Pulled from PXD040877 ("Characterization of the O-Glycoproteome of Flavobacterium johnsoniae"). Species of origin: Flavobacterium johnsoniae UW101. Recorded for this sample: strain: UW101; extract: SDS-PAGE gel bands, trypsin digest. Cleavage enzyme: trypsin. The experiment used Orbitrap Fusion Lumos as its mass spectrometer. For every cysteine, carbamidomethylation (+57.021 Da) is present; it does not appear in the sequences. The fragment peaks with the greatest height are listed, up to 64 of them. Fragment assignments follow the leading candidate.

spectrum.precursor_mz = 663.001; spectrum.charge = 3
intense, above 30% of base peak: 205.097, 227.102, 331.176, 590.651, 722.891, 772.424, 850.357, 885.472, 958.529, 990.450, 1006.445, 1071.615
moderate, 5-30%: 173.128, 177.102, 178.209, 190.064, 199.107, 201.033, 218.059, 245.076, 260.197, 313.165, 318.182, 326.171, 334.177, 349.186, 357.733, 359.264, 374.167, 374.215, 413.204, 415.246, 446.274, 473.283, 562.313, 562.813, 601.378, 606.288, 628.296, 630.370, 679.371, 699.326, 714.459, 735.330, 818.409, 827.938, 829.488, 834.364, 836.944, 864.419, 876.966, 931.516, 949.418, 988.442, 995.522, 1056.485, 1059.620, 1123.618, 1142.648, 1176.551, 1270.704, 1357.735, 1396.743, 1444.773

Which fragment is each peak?
y3 374.215, y4 473.283, y5 601.378, y6 714.459, y6^2 357.733, y7 829.488, y7^2 415.246, y8 958.529, y9 1071.615, y10 1142.648, y11 1270.704, y12 1357.735, y12^2 679.371, y13 1444.773, y13^2 722.891, y14^2 772.424, y15^2 836.944, y16^2 885.472, y16^3 590.651, b2 218.059, y15-H2O^2 827.938, y16-NH3^2 876.966, a2 190.064, internal PEV 326.171, internal SSQA 374.167, internal PEVS 413.204, internal PEVSSQ 628.296

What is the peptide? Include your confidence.
GCPEVSSQALEDLKVQAR
Confidence: 0.99
Close rivals: -